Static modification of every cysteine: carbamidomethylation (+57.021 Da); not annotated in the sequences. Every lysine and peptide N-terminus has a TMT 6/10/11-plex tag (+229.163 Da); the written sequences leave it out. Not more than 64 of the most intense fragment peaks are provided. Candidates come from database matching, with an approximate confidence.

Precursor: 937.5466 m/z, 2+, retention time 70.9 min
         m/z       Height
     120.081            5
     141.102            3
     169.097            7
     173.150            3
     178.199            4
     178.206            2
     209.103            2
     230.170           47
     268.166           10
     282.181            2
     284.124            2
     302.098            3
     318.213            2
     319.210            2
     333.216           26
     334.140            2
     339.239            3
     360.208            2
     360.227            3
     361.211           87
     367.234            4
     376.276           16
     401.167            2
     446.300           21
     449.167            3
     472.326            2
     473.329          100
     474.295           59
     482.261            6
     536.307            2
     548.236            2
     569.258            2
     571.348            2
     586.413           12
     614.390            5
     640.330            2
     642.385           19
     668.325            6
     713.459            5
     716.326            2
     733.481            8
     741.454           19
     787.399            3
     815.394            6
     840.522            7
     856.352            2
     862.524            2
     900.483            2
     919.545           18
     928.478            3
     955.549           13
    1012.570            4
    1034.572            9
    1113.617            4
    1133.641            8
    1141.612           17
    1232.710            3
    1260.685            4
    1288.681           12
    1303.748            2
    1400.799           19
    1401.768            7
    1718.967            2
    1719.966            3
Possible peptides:
1) MIPAVVDGEFLPK 99%
Chemical formula: C82[13C]8H146N16[15N]2O22S | Calculated monoisotopic mass: 1873.0789 Da | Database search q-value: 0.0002 | Protein match: Pyrethroid hydrolase Ces2a (Ces2a, Q8QZR3) | Protein positions: 308-320 | Species: Mus musculus | Observed mass: 1873.079 Da | Residues whose order the peaks leave open: none
Labelled peaks:
y2	473.329
b1	361.211
b2	474.295
cleaved tag	230.170
a1	333.216
a2	446.300
b4	642.385
b5	741.454
y11	1400.799
y6	919.545
b9	1141.612
y1	376.276
b7	955.549
b10	1288.681
y3	586.413
int(PAV)	268.166
y7	1034.572
y8	1133.641
y4	733.481
b11	1401.768
int(PA)	169.097
b6	840.522
int(PAVVD)	482.261
a4	614.390
a5	713.459
imm(F)	120.081
a10	1260.685
b8	1012.570
int(PAVV)	367.234
a9	1113.617
y9	1232.710
int(DGEF)	449.167
int(PA-CO)	141.102
int(DGE)	302.098
int(GEF)	334.140
y10	1303.748
int(VDGE)	401.167
b3	571.348
int(IPA)	282.181
y5	862.524

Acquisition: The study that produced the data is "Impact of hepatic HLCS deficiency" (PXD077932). In terms of species, the sample is from Mus musculus. Sample details: run type: fraction series; material: liver; genotype: Hlcs floxed; time: 24 h fasted; tmt mix: eGFP-injected control and iCre-injected Hlcs liver knockout; fraction: 10. Proteins were subjected to digestion with trypsin. Fragmentation: HCD; instrument: Orbitrap Fusion Lumos.